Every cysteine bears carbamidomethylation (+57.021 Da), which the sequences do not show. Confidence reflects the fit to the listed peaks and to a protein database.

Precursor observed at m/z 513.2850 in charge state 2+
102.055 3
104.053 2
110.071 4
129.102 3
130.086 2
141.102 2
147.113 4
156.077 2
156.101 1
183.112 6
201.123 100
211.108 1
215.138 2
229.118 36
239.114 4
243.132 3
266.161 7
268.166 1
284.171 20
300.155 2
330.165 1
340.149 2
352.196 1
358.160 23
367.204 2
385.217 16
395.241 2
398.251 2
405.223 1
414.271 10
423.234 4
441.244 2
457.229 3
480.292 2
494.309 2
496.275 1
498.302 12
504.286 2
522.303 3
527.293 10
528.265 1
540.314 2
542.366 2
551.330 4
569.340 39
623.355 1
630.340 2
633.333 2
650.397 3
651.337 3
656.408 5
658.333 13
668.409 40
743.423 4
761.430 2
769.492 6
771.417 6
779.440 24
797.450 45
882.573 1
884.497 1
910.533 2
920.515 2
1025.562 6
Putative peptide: DLEVALTHK
Certainty: 99%
Elemental formula: C45H76N12O15 | Explained intensity: 81% | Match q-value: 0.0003 | Stretches of unproven order: none
Fragment assignments: y1 (147.113) | y2 (284.171) | y3 (385.217) | y4 (498.302) | y5 (569.340) | y6 (668.409) | y7 (797.450) | y8 (910.533) | b2 (229.118) | b3 (358.160) | b4 (457.229) | b5 (528.265) | y1-H2O (129.102) | y1-NH3 (130.086) | y2-H2O (266.161) | y3-H2O (367.204) | y4-H2O (480.292) | y5-H2O (551.330) | y6-H2O (650.397) | y7-H2O (779.440) | b2-H2O (211.108) | b3-H2O (340.149) | a2 (201.123) | a3 (330.165) | parent (1025.562) | internal LT (215.138) | internal TH (239.114) | internal LE (243.132) | internal EVA (300.155) | internal LTH (352.196) | internal ALTH (423.234) | imm E (102.055) | imm H (110.071)

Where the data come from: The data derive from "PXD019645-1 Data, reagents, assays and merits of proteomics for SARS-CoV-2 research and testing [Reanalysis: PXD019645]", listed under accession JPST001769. Cleaved with trypsin. Mass spectrometer used: Orbitrap Fusion Lumos.